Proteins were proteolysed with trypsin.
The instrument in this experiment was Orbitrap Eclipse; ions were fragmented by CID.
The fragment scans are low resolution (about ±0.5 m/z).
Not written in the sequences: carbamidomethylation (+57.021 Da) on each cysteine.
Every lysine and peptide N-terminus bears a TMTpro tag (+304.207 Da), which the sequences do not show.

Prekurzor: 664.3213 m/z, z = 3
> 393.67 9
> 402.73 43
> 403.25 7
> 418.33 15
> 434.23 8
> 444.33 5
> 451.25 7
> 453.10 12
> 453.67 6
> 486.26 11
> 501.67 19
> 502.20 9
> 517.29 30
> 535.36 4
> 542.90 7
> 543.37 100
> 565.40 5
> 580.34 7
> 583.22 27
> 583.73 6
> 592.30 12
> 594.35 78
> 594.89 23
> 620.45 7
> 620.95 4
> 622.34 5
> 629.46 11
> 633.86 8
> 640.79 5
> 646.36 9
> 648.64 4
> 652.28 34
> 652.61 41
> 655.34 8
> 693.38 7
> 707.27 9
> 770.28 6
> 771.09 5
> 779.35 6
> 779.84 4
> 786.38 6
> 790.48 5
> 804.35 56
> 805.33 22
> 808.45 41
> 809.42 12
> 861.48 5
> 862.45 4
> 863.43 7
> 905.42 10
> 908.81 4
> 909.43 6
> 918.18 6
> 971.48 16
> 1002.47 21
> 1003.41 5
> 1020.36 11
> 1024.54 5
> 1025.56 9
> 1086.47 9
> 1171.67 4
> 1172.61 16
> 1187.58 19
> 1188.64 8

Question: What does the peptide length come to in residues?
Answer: Its length is 15 residues.

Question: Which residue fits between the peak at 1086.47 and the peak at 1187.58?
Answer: The gap is 101.11, which matches threonine (T), residue mass 101.05.

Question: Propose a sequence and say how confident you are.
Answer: IFGADYDTPDGTCVR
Match probability: 99%

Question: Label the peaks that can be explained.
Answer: y3 (434.23), y4 (535.36), y5 (592.30), y6 (707.27), y7 (804.35), y7++ (402.73), y8 (905.42), y8++ (453.10), y9 (1020.36), b1 (418.33), b2 (565.40), b3 (622.34), b4 (693.38), b5 (808.45), b6 (971.48), b7 (1086.47), b8 (1187.58), y4-H2O (517.29), y7-H2O (786.38), y7-H2O++ (393.67), y9-H2O (1002.47), y9-H2O++ (501.67), y10-H2O++ (583.22), y11-H2O++ (640.79), b5-H2O (790.48), b9-H2O++ (633.86), a3 or b8++ (594.35), y7 iso1 (805.33), b5 iso1 (809.42), b8 iso1 (1188.64)

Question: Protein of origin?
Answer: UDP-glucose 4-epimerase (KY5_3152, A0A291Q8P1), residues 203 to 217.

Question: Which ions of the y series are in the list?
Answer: y3, y4, y5, y6, y7, y8 and y9.

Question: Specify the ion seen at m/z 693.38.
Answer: m/z 693.38 = b4; the first 4 residues (IFGA), charge 1+.

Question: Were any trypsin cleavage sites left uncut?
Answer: It has none.